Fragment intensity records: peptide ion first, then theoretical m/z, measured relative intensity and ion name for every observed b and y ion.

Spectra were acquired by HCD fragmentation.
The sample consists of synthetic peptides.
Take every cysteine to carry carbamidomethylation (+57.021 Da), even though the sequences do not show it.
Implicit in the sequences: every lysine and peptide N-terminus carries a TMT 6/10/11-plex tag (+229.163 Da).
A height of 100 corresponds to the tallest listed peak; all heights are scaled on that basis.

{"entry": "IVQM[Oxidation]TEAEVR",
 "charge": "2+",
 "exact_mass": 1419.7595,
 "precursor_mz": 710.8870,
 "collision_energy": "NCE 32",
 "Mz": [274.187, 343.254, 175.119, 442.323, 474.267, 1147.587, 570.381, 603.310, 1078.520, 947.507, 704.357, 979.451, 1018.544, 1246.655, 717.417, 851.393, 403.230, 818.464],
 "h": [100, 59, 43, 33, 33, 24, 23, 17, 16, 12, 11, 8, 7, 7, 5, 4, 3, 2],
 "label": ["y(2)", "b(1)", "y(1)", "b(2)", "y(4)", "b(8)", "b(3)", "y(5)", "y(9)", "b(6)", "y(6)", "y(8)", "b(7)", "b(9)", "b(4)", "y(7)", "y(3)", "b(5)"]}

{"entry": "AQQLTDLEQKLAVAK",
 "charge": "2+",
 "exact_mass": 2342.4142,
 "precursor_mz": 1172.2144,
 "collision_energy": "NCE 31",
 "Mz": [886.483, 949.062, 376.276, 729.476, 447.313, 984.580, 1128.610, 1457.946, 899.527, 557.324, 670.409, 1022.114, 617.418, 546.381, 730.502, 1215.819, 999.567, 1256.668, 429.266, 1087.760, 1674.020, 301.207, 837.514, 864.009, 1344.861, 894.056, 771.456, 807.467, 1727.010, 786.990, 1572.973, 1897.116],
 "h": [100, 100, 77, 74, 69, 60, 53, 48, 44, 39, 38, 38, 37, 32, 28, 27, 25, 24, 23, 20, 20, 19, 19, 19, 19, 17, 16, 15, 14, 13, 12, 12],
 "label": ["b(6)", "b(13)²⁺", "y(1)", "y(9)²⁺", "y(2)", "b(14)²⁺", "b(8)", "y(9)", "b(12)²⁺", "b(3)", "b(4)", "y(14)²⁺", "y(4)", "y(3)", "y(5)", "y(7)", "b(7)", "b(9)", "b(2)", "y(6)", "y(11)", "b(1)", "y(11)²⁺", "b(11)²⁺", "y(8)", "y(12)²⁺", "b(5)", "b(10)²⁺", "b(11)", "y(10)²⁺", "y(10)", "b(13)"]}

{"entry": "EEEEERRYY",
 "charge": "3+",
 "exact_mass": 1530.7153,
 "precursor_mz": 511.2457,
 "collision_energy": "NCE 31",
 "Mz": [393.698, 746.341, 617.298, 488.255, 329.177, 522.741, 458.220, 182.081, 875.383, 359.213, 587.262, 516.246, 345.145],
 "h": [100, 70, 50, 35, 31, 31, 22, 20, 19, 14, 12, 6, 5],
 "label": ["y(5)²⁺", "b(4)", "b(3)", "b(2)", "y(4)²⁺", "y(7)²⁺", "y(6)²⁺", "y(1)", "b(5)", "b(1)", "y(8)²⁺", "b(6)²⁺", "y(2)"]}

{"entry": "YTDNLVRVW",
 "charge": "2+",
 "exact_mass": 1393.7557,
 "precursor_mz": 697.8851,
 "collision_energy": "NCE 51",
 "Mz": [609.308, 723.351, 393.234, 494.281, 205.097, 836.435, 304.166, 786.462, 460.267, 559.335, 1002.537],
 "h": [100, 69, 23, 12, 10, 10, 6, 6, 3, 2, 2],
 "label": ["b(3)", "b(4)", "b(1)", "b(2)", "y(1)", "b(5)", "y(2)", "y(6)", "y(3)", "y(4)", "y(8)"]}

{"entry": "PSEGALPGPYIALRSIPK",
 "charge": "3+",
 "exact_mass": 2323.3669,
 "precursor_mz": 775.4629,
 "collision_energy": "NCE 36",
 "Mz": [784.440, 473.328, 770.974, 376.276, 671.356, 1540.941, 891.546, 827.516, 543.298, 938.514, 826.472, 673.445, 600.319, 1198.631, 586.413, 414.255, 926.530, 956.067, 999.583, 722.448, 693.937, 1311.715, 1386.867, 869.988, 1013.667, 863.035, 1443.889, 415.276, 1654.025, 507.337],
 "h": [100, 81, 78, 68, 42, 40, 36, 24, 23, 23, 22, 19, 17, 13, 11, 10, 10, 10, 10, 9, 8, 8, 8, 7, 6, 5, 5, 4, 4, 2],
 "label": ["b(6)", "y(2)", "y(12)²⁺", "y(1)", "b(5)", "y(12)", "y(15)²⁺", "y(13)²⁺", "b(3)", "b(8)", "b(14)²⁺", "y(4)", "b(4)", "b(10)", "y(3)", "b(2)", "b(16)²⁺", "y(16)²⁺", "y(17)²⁺", "y(11)²⁺", "y(10)²⁺", "b(11)", "y(10)", "b(15)²⁺", "y(7)", "y(14)²⁺", "y(11)", "y(5)²⁺", "y(13)", "y(7)²⁺"]}

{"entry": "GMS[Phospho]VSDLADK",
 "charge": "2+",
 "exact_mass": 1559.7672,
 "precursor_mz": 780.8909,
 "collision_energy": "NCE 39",
 "Mz": [376.276, 287.192, 675.424, 418.232, 491.303, 562.340, 877.483, 790.451, 976.551],
 "h": [100, 36, 26, 22, 18, 17, 13, 5, 5],
 "label": ["y(1)", "b(1)", "y(4)", "b(2)", "y(2)", "y(3)", "y(6)", "y(5)", "y(7)"]}

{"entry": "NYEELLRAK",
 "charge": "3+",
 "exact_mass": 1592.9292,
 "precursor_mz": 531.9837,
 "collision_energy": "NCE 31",
 "Mz": [415.295, 765.362, 447.313, 479.816, 636.319, 878.446, 376.276, 574.319, 625.869, 344.213, 507.276, 991.530, 358.753, 544.337, 609.838, 302.211, 224.160, 716.498],
 "h": [100, 91, 67, 67, 46, 42, 31, 26, 17, 16, 14, 7, 6, 6, 5, 4, 1, 1],
 "label": ["y(5)²⁺", "b(4)", "y(2)", "y(6)²⁺", "b(3)", "b(5)", "y(1)", "b(7)²⁺", "y(8)²⁺", "b(1)", "b(2)", "b(6)", "y(4)²⁺", "y(7)²⁺", "b(8)²⁺", "y(3)²⁺", "y(2)²⁺", "y(4)"]}

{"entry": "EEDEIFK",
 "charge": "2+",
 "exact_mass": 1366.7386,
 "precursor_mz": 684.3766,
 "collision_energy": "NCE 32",
 "Mz": [603.282, 376.276, 359.213, 523.344, 765.471, 732.325, 488.255, 845.409, 636.428, 880.498, 992.477, 1009.540, 505.274],
 "h": [100, 87, 67, 65, 44, 42, 34, 29, 26, 14, 11, 9, 3],
 "label": ["b(3)", "y(1)", "b(1)", "y(2)", "y(4)", "b(4)", "b(2)", "b(5)", "y(3)", "y(5)", "b(6)", "y(6)", "y(6)²⁺"]}

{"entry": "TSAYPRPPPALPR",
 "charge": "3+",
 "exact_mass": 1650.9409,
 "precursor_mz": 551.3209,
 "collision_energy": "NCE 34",
 "Mz": [453.256, 747.451, 652.350, 690.896, 634.353, 175.119, 374.229, 489.287, 650.398, 553.346, 325.703, 661.372, 739.422, 272.172, 500.806, 331.218, 501.782, 582.338, 617.856, 277.176, 385.256],
 "h": [100, 84, 41, 41, 33, 24, 24, 22, 16, 14, 13, 10, 9, 8, 7, 5, 3, 3, 3, 2, 2],
 "label": ["b(6)²⁺", "y(7)", "b(4)", "b(11)²⁺", "b(10)²⁺", "y(1)", "y(7)²⁺", "b(3)", "y(6)", "y(5)", "y(6)²⁺", "y(12)²⁺", "b(12)²⁺", "y(2)", "y(9)²⁺", "b(1)", "b(7)²⁺", "y(10)²⁺", "y(11)²⁺", "y(5)²⁺", "y(3)"]}

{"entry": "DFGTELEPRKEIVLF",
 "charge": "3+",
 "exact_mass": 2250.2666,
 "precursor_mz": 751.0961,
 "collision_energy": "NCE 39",
 "Mz": [615.892, 779.377, 345.197, 1021.504, 892.461, 650.335, 549.287, 492.266, 880.983, 954.046, 736.956, 279.170, 166.086, 880.511, 1230.777, 937.525, 987.059, 637.833, 680.414, 801.477],
 "h": [100, 85, 70, 47, 29, 23, 18, 15, 15, 13, 12, 11, 10, 7, 6, 5, 4, 3, 3, 3],
 "label": ["y(8)²⁺", "b(5)", "b(1)", "b(7)", "b(6)", "b(4)", "b(3)", "b(2)", "b(11)²⁺", "y(14)²⁺", "y(10)²⁺", "y(2)", "y(1)", "y(13)²⁺", "y(8)", "b(12)²⁺", "b(13)²⁺", "b(9)²⁺", "y(9)²⁺", "y(11)²⁺"]}

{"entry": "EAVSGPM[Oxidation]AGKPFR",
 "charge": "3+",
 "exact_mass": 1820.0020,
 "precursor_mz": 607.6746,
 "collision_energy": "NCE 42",
 "Mz": [529.318, 430.250, 359.213, 673.372, 175.119, 419.240, 452.782, 616.350, 417.263, 833.519, 904.557, 603.337, 388.753, 322.187, 701.892, 770.425, 574.826, 646.853, 731.906, 776.498, 1292.698],
 "h": [100, 94, 87, 76, 72, 46, 33, 32, 11, 10, 9, 8, 6, 4, 4, 3, 2, 2, 2, 2, 1],
 "label": ["b(3)", "b(2)", "b(1)", "b(5)", "y(1)", "y(3)", "y(6)²⁺", "b(4)", "y(5)²⁺", "y(5)", "y(6)", "y(9)²⁺", "y(4)²⁺", "y(2)", "b(10)²⁺", "b(6)", "y(8)²⁺", "y(10)²⁺", "y(12)²⁺", "y(4)", "y(10)"]}